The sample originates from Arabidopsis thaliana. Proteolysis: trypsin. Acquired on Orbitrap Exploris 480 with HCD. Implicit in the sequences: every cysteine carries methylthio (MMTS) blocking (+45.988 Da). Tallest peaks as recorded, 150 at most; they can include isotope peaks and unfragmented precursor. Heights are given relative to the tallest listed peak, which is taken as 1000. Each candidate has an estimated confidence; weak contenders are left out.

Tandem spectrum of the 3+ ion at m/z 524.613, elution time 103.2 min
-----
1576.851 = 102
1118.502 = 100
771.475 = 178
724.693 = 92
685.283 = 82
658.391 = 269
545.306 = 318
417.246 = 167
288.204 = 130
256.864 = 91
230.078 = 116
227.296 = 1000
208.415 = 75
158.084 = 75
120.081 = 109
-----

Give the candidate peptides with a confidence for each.
DNITEEVLLQEIR
Estimated probability: 0.99
Also possible: none

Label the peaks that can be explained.
b2	230.078
y2	288.204
y3	417.246
y4	545.306
y5	658.391
y6	771.475

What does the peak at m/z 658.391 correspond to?
You are looking at y5 at m/z 658.391, which corresponds to the last 5 residues (LQEIR), charge 1+.